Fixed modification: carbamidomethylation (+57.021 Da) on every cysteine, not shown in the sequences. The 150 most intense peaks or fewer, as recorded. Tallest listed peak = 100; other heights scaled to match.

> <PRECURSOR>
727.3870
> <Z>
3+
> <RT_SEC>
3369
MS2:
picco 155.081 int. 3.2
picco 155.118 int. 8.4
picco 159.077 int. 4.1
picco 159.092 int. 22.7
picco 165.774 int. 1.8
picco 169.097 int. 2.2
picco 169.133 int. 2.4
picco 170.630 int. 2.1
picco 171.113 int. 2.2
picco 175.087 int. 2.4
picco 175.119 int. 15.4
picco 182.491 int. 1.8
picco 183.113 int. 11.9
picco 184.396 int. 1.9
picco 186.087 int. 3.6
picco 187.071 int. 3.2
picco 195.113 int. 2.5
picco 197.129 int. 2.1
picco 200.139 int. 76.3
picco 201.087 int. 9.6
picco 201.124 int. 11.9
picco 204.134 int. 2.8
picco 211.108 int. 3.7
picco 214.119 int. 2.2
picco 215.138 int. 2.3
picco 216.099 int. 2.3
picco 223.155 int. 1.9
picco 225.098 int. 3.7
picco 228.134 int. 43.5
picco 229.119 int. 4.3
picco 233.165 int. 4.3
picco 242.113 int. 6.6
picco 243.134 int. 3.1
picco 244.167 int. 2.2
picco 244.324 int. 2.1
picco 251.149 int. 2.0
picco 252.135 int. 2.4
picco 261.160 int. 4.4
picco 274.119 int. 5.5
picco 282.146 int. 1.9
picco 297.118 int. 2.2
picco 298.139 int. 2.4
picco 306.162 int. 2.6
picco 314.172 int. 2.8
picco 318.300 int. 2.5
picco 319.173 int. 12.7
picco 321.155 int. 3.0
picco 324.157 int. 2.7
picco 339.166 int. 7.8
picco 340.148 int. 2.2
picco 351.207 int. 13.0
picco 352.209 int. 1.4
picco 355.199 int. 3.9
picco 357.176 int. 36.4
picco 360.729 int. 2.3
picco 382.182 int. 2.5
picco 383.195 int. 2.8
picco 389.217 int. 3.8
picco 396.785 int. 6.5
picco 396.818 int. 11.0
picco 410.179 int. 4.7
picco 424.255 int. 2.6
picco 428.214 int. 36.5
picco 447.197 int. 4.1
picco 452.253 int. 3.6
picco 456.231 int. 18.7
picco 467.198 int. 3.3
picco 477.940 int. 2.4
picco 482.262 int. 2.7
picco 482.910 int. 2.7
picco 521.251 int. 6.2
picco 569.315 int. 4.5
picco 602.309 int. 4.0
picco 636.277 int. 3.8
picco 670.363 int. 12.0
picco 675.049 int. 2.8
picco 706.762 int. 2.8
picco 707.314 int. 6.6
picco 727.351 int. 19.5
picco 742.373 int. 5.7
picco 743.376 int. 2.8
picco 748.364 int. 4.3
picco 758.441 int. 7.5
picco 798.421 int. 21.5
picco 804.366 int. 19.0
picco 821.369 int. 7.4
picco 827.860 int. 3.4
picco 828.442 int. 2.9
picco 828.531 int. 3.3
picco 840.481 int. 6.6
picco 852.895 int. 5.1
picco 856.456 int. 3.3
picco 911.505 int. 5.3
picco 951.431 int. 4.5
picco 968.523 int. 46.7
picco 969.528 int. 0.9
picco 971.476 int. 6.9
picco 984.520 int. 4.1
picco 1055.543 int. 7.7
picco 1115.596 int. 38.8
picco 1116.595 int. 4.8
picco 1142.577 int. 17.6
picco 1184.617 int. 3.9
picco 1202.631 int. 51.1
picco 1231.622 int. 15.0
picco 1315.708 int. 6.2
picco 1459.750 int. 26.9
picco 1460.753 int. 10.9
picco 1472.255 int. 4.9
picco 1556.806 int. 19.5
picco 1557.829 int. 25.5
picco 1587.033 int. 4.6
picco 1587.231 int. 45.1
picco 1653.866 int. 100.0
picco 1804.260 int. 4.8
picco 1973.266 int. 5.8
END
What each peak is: 1653.87 is y(16), 200.14 is a(2), 1202.63 is y(11), 968.52 is y(9), 228.13 is b(2), 1115.60 is y(10), 428.21 is b(4), 357.18 is b(3), 1459.75 is y(14), 798.42 is y(7), 1556.81 is y(15), 456.23 is y(4), 175.12 is y(1), 319.17 is y(3), 670.36 is y(6), 201.12 is internal SL, 183.11 is internal SL-H2O, 1460.75 is y(14) isotope, 201.09 is internal EA, 339.17 is b(3)-H2O, 242.11 is internal PGS, 1315.71 is y(12), 911.51 is y(8), 1116.60 is y(10) isotope, 569.32 is y(5), 1184.62 is y(11)-H2O, 355.20 is internal PGSL, 211.11 is b(2)-NH3, 452.25 is internal PPGSL, 155.08 is internal PG, 243.13 is internal IE, 314.17 is internal IEA, 195.11 is internal PP, 169.13 is internal VP-CO, 252.14 is internal PPG, 215.14 is internal TI, 340.15 is b(3)-NH3, 171.11 is internal AV, 197.13 is internal VP, 251.15 is internal IH, 223.16 is internal IH-CO, 969.53 is y(9) isotope
Putative peptide: NIEAVPPGSLSFGIQTIHGSR
Posterior probability: 0.99
Elemental formula: C96H154N28O30
Theoretical neutral mass: 2179.1386 Da
Error: +0.3 ppm
Protein match: TGc domain-containing protein (A0A5K4F232)
Position in protein: 613-633
Organism: Schistosoma mansoni
Measured neutral mass: 2179.139 Da

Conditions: Sampled organism(s): Schistosoma mansoni. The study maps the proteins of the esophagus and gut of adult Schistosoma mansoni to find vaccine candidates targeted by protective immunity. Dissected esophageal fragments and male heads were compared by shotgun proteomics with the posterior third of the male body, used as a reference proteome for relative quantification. Sample details: material: esophageal fragment; time: adult, 45 days after mouse infection. Peptides were produced with trypsin as the protease.